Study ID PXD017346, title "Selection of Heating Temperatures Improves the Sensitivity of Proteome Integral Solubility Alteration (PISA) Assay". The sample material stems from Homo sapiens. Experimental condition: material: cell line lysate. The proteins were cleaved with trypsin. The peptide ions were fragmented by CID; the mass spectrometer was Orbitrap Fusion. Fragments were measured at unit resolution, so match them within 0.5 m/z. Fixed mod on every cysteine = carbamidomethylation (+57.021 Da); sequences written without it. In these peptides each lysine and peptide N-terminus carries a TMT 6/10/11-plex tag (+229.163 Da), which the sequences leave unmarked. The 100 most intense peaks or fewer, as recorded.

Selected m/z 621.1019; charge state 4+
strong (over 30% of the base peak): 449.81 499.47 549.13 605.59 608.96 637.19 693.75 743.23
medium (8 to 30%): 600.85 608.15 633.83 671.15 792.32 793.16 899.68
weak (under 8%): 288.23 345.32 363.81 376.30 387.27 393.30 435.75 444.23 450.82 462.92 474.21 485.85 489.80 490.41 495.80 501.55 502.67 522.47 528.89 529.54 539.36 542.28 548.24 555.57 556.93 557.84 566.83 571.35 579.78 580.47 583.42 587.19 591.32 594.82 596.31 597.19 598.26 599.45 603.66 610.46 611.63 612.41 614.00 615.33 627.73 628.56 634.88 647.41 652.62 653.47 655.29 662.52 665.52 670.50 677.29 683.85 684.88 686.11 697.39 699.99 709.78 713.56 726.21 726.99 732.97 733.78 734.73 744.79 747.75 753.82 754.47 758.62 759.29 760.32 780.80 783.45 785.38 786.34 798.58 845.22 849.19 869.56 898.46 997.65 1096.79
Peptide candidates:
1. QLAENLVVIGGTSMLPGFLHR: firm, 99%
Mods: only the fixed ones
Monoisotopic mass: 2480.3776 Da
Precursor mass error: +0.3 ppm
Backbone bonds with an ion: 8 of 20
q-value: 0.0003
Protein: Actin-related protein 10 (ACTR10, Q9NZ32)
Residues: 298-318
Measured neutral mass: 2480.378 Da
Residues the ladder does not order: Q1-A3, E4-N5, G11-L15, P16-R21
Matched peaks: 726.21 = y6; 608.15 = y11++; 637.19 = y12++ +G; 693.75 = y13++ +I; 743.23 = y14++ +V; 792.32 = y15++ +V; 542.28 = b3 +QLA; 785.38 = b5 +EN; 898.46 = b6 +L; 449.81 = b6++; 499.47 = b7++ +V; 605.59 = b9++ +VI; 633.83 = b10++ +G; 671.15 = b4 or y19+++; 786.34 = b5 M+1